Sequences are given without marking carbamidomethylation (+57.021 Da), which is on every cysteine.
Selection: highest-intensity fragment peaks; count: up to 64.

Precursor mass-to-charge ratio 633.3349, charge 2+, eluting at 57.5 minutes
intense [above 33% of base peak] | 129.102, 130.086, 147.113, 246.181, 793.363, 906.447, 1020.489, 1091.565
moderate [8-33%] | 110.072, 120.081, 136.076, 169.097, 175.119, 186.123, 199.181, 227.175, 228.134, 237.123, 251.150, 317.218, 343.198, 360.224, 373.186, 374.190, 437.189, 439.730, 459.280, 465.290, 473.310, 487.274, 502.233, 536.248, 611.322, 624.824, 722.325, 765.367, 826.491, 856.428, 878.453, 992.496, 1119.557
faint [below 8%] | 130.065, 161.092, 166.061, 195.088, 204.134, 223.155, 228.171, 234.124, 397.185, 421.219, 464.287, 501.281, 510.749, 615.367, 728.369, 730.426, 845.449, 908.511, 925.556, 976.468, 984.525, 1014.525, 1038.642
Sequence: TYRDWALNVK
How sure: 99%
PTMs: none
Calculated mass: 1264.6564 Da
Precursor error: -0.9 ppm
Explained intensity: 65%
Fragment matches:
129.102	y1-18
130.086	y1-17
136.076	imm Y
147.113	y1
228.134	int. LN
228.171	y2-18
237.123	a2
246.181	y2
343.198	y3-17
360.224	y3
397.185	b6^2
421.219	b3
473.310	y4
501.281	y8^2
502.233	b8-17^2
510.749	b8^2
536.248	b4
624.824	precursor-17^2
722.325	b5
730.426	y6
765.367	a6
793.363	b6
845.449	y7
878.453	a7
906.447	b7
984.525	y8-17
992.496	a8
1020.489	b8
1091.565	a9
1119.557	b9

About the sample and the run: The material is from Phaffia rhodozyma. Sample conditions: strain: CBS 6938; genotype: wild type; material: cells; time: 12 h culture; extract: K-ε-GG ubiquitin remnant peptide enrichment. For digestion, trypsin was used. The mass spectrometer used was Q Exactive HF-X, with HCD as the fragmentation method.